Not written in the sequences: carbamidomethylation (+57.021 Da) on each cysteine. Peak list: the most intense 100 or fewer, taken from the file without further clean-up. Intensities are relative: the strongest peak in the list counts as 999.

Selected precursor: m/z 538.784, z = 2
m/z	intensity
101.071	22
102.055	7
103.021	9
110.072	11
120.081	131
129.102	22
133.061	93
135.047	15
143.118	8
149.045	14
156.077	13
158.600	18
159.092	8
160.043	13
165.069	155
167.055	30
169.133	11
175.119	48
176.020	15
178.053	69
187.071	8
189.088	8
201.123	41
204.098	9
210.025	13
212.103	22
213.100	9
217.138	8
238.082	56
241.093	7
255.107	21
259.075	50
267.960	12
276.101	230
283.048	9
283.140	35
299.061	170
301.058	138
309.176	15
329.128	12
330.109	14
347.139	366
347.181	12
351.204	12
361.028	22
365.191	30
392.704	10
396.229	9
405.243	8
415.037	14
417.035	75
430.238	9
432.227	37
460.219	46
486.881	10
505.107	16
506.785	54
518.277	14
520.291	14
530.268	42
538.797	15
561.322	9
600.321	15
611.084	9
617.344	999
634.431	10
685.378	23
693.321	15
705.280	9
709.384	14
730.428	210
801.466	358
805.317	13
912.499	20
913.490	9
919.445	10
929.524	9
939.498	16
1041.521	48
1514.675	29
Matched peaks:
- 175.119: y1 +R
- 520.291: y4 +MTL
- 617.344: y5 +P
- 309.176: y5²⁺
- 730.428: y6 +I
- 801.466: y7 +A
- 929.524: y8 +Q
- 276.101: b2 +M(+15.99)Q
- 347.139: b3 +A
- 460.219: b4 +I
- 600.321: y5-NH3
- 912.499: y8-NH3
- 212.103: b2-CH4SO
- 259.075: b2-NH3
- 283.140: b3-CH4SO
- 329.128: b3-H2O
- 330.109: b3-NH3
- 432.227: a4
- 506.785: prec-CH4SO²⁺
- 530.268: prec-NH3²⁺
- 101.071: imm(Q)
Best hit: M(+15.99)QAIPMTLR (prob. 99%)
Formula: C45H81N13O13S2; Monoisotopic mass: 1075.5518 Da; Backbone bonds with an ion: 6 of 8; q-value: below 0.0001; Residues whose order the peaks leave open: M6-L8

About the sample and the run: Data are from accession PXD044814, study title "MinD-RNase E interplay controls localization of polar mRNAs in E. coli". Species sampled: Escherichia coli. Minicells purified and lysed; anti-GFP pull-down of MS2-GFP-bound mRNA-protein complexes; on-bead trypsin digestion, C18 stage tips; nano-UPLC (Easy-nLC1000) 240-min gradient on Q Exactive Plus, HCD; MaxQuant/Perseus analysis. Sample conditions: strain: chi1488 (minicell-producing); material: minicells (cell poles); extract: anti-GFP pull-down of MS2-GFP-bound RNA, on-bead tryptic digest. Peptides were produced with trypsin as the protease. MS/MS acquired on Q Exactive Plus. Fragment peaks have been charge-reduced to 1+ wherever their charge could be determined.